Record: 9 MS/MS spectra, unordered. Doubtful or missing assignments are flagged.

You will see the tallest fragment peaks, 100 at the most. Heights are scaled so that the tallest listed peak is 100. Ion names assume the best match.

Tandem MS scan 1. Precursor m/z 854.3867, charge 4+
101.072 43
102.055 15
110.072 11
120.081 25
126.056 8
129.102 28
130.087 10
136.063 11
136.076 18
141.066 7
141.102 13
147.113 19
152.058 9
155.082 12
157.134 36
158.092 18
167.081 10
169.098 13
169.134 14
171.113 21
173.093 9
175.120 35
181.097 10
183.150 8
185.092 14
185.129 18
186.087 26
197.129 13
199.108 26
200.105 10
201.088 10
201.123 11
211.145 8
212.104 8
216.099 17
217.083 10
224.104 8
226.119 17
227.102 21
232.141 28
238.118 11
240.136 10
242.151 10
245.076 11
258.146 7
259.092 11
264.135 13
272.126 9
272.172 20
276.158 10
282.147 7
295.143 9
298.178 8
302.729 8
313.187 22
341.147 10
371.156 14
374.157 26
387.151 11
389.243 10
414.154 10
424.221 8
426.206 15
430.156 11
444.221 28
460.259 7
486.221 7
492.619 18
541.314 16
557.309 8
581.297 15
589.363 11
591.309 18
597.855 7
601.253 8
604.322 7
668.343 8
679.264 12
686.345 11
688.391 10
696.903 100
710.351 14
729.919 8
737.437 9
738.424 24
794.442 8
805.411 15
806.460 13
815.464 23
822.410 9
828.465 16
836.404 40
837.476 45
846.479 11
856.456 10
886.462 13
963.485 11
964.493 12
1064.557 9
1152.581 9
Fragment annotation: 175.120 y1+, 737.437 y7+, 541.314 y10++, 597.855 y11++, 696.903 y13++, 886.462 y16++, 591.309 y16+++, 186.087 b2+, 430.156 b4+, 688.391 y13-NH3++, 738.424 y14-H3PO4++, 837.476 y16-H3PO4++, 158.092 a2+, 101.072 imm(Q), 102.055 imm(E)
Assignment: NADEMGDS[+79.9663]VSDLSQLPTT[+79.9663]PTISTRPGPTPLR isolated at M+1
Probability: 30%
Not ruled out: NADEMGDSVSDLS[+79.9663]QLPTT[+79.9663]PTISTRPGPTPLR isolated at M+1 [25%]; NADEMGDSVS[+79.9663]DLSQLPTT[+79.9663]PTISTRPGPTPLR isolated at M+1 [25%]
These differ only in where the modification sits.
From protein: Translation initiation factor eIF2B subunit beta (NCU08952, Q1K6L3)

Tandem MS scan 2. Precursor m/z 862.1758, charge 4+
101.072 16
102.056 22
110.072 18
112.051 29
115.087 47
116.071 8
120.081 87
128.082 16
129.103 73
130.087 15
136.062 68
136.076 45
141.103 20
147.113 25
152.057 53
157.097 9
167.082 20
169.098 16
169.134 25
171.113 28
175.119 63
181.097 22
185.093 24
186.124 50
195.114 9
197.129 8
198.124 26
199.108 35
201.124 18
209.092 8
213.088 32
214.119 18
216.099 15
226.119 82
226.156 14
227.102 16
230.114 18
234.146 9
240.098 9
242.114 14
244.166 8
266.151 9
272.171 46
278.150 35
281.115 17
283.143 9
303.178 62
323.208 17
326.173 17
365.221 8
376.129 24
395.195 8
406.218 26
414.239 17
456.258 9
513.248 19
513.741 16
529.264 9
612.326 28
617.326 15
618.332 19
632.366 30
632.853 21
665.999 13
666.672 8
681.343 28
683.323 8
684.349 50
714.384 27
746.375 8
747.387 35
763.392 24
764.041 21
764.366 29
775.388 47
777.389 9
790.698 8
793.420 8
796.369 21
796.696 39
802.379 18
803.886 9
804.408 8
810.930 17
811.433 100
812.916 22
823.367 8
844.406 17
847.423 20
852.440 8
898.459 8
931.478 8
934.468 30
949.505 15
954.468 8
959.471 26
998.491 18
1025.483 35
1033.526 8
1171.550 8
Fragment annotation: 147.113 y1+, 234.146 y2+, 617.326 y6+, 714.384 y7+, 811.433 y8+, 406.218 y8++, 898.459 y9+, 810.930 y16++, 998.491 y19++, 665.999 y19+++, 326.173 b3+, 954.468 b9+, 1025.483 b10+, 129.103 y1-H2O+, 130.087 y1-NH3+, 793.420 y8-H2O+, 852.440 y17-H3PO4++, 949.505 y19-H3PO4++, 823.367 b8-NH3+, 101.072 imm(Q), 102.056 imm(E), 618.332 y6+ M+1
Assignment: LPDVGQETNAPTPQPPT[+79.9663]PPKPTTTSPPPSQASK isolated at M+2
Probability: 85%
Not ruled out: none close
Mods: phosphorylation on T17; From protein: Uncharacterized protein (NCU06862, Q7S0F3)

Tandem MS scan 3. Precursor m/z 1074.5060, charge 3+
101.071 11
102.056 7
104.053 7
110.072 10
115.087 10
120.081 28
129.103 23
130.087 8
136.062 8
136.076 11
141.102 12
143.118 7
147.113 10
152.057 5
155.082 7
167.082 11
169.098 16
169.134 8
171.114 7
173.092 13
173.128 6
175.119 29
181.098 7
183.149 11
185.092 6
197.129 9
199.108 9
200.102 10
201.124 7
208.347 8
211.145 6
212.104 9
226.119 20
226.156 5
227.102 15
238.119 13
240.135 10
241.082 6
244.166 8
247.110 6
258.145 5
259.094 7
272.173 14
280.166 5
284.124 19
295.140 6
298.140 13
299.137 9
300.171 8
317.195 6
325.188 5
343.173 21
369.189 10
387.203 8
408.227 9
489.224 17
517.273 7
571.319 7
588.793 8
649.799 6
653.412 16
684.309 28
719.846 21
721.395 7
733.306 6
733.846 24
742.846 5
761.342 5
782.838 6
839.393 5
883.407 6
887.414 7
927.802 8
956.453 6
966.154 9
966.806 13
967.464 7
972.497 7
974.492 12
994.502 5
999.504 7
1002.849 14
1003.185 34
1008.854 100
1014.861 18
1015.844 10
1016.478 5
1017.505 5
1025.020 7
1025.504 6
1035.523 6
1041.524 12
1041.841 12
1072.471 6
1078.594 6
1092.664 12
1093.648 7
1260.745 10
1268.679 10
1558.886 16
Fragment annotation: 147.113 y1+, 244.166 y2+, 653.412 y6+, 1092.664 y11+, 1260.745 y13+, 1558.886 y16+, 489.224 b4+, 887.414 b8+, 129.103 y1-H2O+, 130.087 y1-NH3+, 226.156 y2-H2O+, 649.799 b12-H3PO4++, 733.306 b13-H3PO4++, 782.838 b14-H3PO4++, 1041.524 precursor-H3PO4+++, 102.056 imm(E), 104.053 imm(M)
Assignment: NSMRPATES[+79.9663]REGS[+79.9663]VPNSPAPSAALPVGRPK isolated at M+1
Probability: 55%
Not ruled out: NSMRPAT[+79.9663]ESREGS[+79.9663]VPNSPAPSAALPVGRPK isolated at M+1 [20%]; NSMRPATES[+79.9663]REGSVPNS[+79.9663]PAPSAALPVGRPK isolated at M+1 [5%]
These differ only in where the modification sits.

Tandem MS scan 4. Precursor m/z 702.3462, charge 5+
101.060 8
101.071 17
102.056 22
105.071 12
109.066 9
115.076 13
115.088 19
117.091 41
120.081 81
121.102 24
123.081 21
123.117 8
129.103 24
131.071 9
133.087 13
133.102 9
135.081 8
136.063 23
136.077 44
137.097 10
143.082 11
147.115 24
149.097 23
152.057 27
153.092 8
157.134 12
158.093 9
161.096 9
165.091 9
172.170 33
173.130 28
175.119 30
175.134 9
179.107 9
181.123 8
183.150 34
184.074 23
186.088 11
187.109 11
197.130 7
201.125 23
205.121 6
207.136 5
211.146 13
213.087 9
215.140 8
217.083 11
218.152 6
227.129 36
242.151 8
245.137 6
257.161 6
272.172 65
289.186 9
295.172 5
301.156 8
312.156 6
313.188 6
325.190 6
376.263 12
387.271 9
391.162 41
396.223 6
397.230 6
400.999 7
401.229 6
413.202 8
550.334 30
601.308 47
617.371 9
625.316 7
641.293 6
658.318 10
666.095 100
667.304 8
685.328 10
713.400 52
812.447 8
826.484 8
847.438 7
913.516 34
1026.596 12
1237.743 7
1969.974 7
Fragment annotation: 175.119 y1+, 387.271 y3+, 550.334 y4+, 713.400 y5+, 826.484 y6+, 913.516 y7+, 1026.596 y8+, 217.083 b2+, 158.093 y1-NH3+, 257.161 y2-NH3+, 312.156 b3-H2O+, 413.202 b4-H3PO4+, 325.190 internal PLN, 396.223 internal PLNA, 658.318 internal PLNAFD, 102.056 imm(E), 120.081 imm(F), 136.077 imm(Y)
Assignment: DTLT[+79.9663]AASSEGLSLGDDPLNAFDPLISIYYLVR isolated at M+1
Probability: 35%
Not ruled out: DTLTAAS[+79.9663]SEGLSLGDDPLNAFDPLISIYYLVR isolated at M+1 [25%]; DTLTAASS[+79.9663]EGLSLGDDPLNAFDPLISIYYLVR isolated at M+1 [15%]; DTLTAASSEGLS[+79.9663]LGDDPLNAFDPLISIYYLVR isolated at M+1 [10%]
These differ only in where the modification sits.
From protein: non-specific serine/threonine protein kinase (stk-31, Q7S6A6)

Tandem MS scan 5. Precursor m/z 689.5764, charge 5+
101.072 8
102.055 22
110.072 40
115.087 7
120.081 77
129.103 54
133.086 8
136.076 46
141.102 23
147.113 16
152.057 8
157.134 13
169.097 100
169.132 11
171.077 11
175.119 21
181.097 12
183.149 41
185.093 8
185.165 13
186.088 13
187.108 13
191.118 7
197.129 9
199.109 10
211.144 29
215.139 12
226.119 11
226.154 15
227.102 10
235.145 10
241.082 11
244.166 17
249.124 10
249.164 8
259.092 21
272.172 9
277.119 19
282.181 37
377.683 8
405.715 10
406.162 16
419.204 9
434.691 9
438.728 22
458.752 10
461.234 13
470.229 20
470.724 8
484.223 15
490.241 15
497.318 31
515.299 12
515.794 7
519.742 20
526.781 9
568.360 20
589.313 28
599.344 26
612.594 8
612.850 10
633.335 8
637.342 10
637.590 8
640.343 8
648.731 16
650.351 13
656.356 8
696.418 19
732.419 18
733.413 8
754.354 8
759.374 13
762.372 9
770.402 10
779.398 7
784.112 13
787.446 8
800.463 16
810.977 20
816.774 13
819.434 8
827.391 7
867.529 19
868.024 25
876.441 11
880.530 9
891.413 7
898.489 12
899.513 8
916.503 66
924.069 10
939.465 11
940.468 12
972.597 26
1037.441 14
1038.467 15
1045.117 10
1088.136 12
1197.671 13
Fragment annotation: 175.119 y1+, 272.172 y2+, 497.318 y4+, 249.164 y4++, 568.360 y5+, 696.418 y6+, 880.530 y8+, 810.977 y15++, 867.529 y16++, 924.069 y17++, 972.597 y18++, 648.731 y18+++, 1088.136 y21++, 419.204 b3+, 490.241 b4+, 589.313 b5+, 759.374 b7-H3PO4+, 1037.441 b9-H2O+, 101.072 imm(Q), 120.081 imm(F), 868.024 y16++ M+1
Assignment: RFDAVTS[+79.9663]PTLVSGSPLITSRPVTVAIQAPKPR isolated at M+2
Probability: 70%
Not ruled out: RFDAVT[+79.9663]SPTLVSGSPLITSRPVTVAIQAPKPR isolated at M+2 [20%]
These differ only in where the modification sits.
From protein: Involucrin repeat protein (NCU02793, V5IRA6)

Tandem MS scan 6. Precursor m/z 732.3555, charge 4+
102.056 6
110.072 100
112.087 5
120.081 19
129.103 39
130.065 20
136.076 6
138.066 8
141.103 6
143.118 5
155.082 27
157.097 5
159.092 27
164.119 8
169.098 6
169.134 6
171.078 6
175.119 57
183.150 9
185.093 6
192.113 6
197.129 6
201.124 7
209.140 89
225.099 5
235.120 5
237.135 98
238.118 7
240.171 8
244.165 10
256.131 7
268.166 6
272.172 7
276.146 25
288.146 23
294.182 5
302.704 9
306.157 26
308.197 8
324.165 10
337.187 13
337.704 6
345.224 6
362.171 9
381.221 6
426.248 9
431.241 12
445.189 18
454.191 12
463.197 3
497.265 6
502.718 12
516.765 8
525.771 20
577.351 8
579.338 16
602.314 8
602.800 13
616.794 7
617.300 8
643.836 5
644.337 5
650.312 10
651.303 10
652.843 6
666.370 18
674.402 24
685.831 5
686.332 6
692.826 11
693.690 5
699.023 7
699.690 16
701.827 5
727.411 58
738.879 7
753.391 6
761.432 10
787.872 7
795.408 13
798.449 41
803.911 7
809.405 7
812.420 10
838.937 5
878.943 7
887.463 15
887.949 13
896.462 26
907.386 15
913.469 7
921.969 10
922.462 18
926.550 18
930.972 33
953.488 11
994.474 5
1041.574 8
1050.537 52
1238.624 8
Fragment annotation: 175.119 y1+, 345.224 y3+, 579.338 y5+, 666.370 y6+, 795.408 y7+, 896.462 y8+, 953.488 y9+, 1050.537 y10+, 525.771 y10++, 1238.624 y12+, 753.391 y15++, 803.911 y16++, 463.197 b8++, 616.794 b11++, 787.872 b15++, 516.765 y10-H2O++, 907.386 b8-H2O+, 454.191 b8-H2O++, 502.718 b9-H2O++, 651.303 b12-H2O++, 701.827 b13-H2O++, 738.879 b15-H3PO4++, 838.937 b17-H3PO4++, 238.118 internal TPG-H2O, 256.131 internal TPG, 268.166 internal PGI, 308.197 internal PPI, 102.056 imm(E), 110.072 imm(H), 112.087 imm(R-NH3), 617.300 b11++ M+1
Assignment: RRDSGVSS[+79.9663]PPISTPGISTPGTESPHGLR isolated at M+1
Probability: 55%
Not ruled out: RRDSGVS[+79.9663]SPPISTPGISTPGTESPHGLR isolated at M+1 [15%]; RRDS[+79.9663]GVSSPPISTPGISTPGTESPHGLR isolated at M+1 [15%]
These differ only in where the modification sits.
From protein: Glycerol-3-phosphate O-acyltransferase (NCU05985, Q7S211)

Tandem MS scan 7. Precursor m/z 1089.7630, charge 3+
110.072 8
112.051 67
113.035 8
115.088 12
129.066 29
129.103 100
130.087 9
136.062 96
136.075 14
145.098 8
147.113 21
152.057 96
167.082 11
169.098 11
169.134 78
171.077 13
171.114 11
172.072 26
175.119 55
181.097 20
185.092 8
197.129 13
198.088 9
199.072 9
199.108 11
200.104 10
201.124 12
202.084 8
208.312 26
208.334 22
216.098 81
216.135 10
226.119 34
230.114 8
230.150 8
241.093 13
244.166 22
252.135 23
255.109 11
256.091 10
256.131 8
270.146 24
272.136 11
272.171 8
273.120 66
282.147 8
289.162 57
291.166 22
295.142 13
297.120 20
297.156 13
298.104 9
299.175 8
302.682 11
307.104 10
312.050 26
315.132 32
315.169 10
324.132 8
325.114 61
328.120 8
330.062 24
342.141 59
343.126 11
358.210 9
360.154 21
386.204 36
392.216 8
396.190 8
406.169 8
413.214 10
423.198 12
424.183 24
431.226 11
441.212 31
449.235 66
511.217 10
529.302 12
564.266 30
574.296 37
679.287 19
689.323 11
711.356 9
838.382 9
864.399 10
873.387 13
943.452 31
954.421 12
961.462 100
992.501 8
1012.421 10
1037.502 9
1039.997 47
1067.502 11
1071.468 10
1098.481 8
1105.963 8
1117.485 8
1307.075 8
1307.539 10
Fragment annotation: 147.113 y1+, 291.166 y3+, 392.216 y4+, 449.235 y5+, 564.266 y6+, 679.287 y7+, 864.399 y9+, 961.462 y10+, 1012.421 y19++, 216.098 b2+, 273.120 b3+, 360.154 b4+, 129.103 y1-H2O+, 130.087 y1-NH3+, 216.135 y2-H2O+, 431.226 y5-H2O+, 943.452 y10-H2O+, 838.382 y17-H3PO4++, 198.088 b2-H2O+, 199.072 b2-NH3+, 255.109 b3-H2O+, 256.091 b3-NH3+, 342.141 b4-H2O+, 343.126 b4-NH3+, 441.212 b5-H2O+, 136.075 imm(Y)
Assignment: TNGSVSS[+79.9663]LNGMDYSGS[+79.9663]EDESKPGKDDGTGSK isolated at M+1
Probability: 10%
Not ruled out: TNGSVSS[+79.9663]LNGMDYSGSEDES[+79.9663]KPGKDDGTGSK isolated at M+1 [10%]; TNGSVS[+79.9663]SLNGMDYSGS[+79.9663]EDESKPGKDDGTGSK isolated at M+1 [10%]; TNGSVS[+79.9663]SLNGMDYSGSEDES[+79.9663]KPGKDDGTGSK isolated at M+1 [10%]
These differ only in where the modification sits.

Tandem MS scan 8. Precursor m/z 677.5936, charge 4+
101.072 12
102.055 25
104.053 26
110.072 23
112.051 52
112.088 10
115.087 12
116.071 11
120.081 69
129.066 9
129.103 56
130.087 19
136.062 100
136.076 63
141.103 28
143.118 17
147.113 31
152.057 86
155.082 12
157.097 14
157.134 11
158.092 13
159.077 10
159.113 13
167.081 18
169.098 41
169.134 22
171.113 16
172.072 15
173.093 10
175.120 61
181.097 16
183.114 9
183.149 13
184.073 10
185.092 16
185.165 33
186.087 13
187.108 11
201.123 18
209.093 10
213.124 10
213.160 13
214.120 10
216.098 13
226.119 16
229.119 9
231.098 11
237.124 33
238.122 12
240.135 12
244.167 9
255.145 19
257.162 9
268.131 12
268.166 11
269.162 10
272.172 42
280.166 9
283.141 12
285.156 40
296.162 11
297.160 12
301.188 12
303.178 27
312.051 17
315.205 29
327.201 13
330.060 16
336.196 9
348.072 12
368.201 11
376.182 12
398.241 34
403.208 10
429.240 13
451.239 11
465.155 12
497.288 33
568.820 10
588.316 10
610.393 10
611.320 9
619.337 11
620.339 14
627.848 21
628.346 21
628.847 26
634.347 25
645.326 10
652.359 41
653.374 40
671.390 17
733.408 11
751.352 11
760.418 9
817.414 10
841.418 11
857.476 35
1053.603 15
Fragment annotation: 147.113 y1+, 315.205 y3+, 760.418 y7+, 857.476 y8+, 429.240 y8++, 1053.603 y10+, 213.160 b2+, 327.201 b3+, 398.241 b4+, 610.393 b6+, 129.103 y1-H2O+, 130.087 y1-NH3+, 201.123 y2-NH3+, 568.820 y11-H3PO4++, 185.165 a2+, 102.055 imm(E)
Assignment: IVNAVLPAVGGS[+79.9663]VTNT[+79.9663]PVPSKTEPAK isolated at M+1
Probability: 55%
Not ruled out: IVNAVLPAVGGSVT[+79.9663]NT[+79.9663]PVPSKTEPAK isolated at M+1 [30%]
These differ only in where the modification sits.
From protein: General negative regulator of transcription subunit (NCU03855, V5IKZ2)

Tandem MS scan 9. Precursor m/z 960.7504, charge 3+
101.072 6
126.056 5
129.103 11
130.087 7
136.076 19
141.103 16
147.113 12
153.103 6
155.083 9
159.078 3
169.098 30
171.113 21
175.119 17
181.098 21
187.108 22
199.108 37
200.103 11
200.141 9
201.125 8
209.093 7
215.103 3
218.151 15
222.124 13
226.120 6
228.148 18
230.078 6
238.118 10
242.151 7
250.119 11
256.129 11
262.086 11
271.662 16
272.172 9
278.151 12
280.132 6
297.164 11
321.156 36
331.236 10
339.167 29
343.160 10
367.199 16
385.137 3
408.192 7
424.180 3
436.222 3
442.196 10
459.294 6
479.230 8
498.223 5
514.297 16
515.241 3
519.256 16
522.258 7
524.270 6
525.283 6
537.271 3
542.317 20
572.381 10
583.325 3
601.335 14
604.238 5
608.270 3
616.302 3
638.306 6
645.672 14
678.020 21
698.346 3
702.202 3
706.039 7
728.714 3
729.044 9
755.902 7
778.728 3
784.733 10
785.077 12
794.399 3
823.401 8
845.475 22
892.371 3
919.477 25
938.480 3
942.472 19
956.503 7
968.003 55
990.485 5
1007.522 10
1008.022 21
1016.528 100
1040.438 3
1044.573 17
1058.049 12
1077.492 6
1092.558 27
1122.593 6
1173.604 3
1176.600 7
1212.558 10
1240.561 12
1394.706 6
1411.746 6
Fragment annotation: 147.113 y1+, 218.151 y2+, 331.236 y3+, 459.294 y4+, 572.381 y5+, 845.475 y8+, 1044.573 y10+, 1173.604 y11+, 228.148 b2+, 129.103 y1-H2O+, 130.087 y1-NH3+, 200.141 y2-H2O+, 201.125 y2-NH3+, 956.503 y9-NH3+, 297.164 b3-H3PO4+, 702.202 b6-H2O+, 892.371 b9-H3PO4+, 101.072 imm(Q)
Assignment: RAS[+79.9663]S[+79.9663]SANGVM[+15.9949]N[+0.9840]INDLEAQGTDLQIAK
Probability: 40%
Not ruled out: RAS[+79.9663]S[+79.9663]SANGVM[+15.9949]NIN[+0.9840]DLEAQGTDLQIAK [35%]; RAS[+79.9663]S[+79.9663]SAN[+0.9840]GVM[+15.9949]NINDLEAQGTDLQIAK [10%]
From protein: DUF6699 domain-containing protein (NCU05498, Q7S6U1)

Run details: The sample was taken from Neurospora crassa. Enzyme used for proteolysis: trypsin. Instrument: Q Exactive.